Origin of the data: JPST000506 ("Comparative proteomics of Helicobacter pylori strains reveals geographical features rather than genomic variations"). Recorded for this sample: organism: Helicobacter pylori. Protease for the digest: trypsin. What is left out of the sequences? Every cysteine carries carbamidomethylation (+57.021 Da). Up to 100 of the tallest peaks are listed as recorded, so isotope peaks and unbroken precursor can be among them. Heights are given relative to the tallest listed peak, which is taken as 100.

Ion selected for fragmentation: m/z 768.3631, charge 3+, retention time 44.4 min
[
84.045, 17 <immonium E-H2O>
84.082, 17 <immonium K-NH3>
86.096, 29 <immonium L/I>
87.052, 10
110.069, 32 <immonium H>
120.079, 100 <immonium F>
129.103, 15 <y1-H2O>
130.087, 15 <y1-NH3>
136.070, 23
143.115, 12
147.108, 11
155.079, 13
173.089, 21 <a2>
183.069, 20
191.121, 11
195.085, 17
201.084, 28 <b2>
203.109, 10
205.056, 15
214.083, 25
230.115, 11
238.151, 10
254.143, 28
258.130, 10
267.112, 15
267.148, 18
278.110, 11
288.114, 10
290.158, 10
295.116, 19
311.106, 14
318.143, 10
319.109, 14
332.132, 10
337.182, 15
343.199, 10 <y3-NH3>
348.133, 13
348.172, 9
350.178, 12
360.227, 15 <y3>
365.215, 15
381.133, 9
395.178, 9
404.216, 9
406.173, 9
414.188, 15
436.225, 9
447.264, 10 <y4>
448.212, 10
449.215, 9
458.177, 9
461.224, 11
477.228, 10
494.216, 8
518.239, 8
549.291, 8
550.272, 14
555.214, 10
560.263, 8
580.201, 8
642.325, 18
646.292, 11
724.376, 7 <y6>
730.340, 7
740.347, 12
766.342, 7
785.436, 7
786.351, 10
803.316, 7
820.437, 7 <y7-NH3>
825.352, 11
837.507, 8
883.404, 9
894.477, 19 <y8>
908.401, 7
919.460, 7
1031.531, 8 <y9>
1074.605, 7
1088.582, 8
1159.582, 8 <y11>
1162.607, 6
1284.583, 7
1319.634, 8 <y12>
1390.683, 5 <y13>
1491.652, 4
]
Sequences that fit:
* EAFFM[+15.9949]GITACAGHGLNYSNVK (prob. 90%)
Modifications: oxidation on M5
Monoisotopic mass: 2302.0511 Da
Precursor mass error: +7.1 ppm
Bond coverage: 9 of 20
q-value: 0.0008
Source protein: Pyridoxine 5'-phosphate synthase (pdxJ, A0AAD1DBM3)
Organism: Helicobacter pylori
Observed mass: 2302.067 Da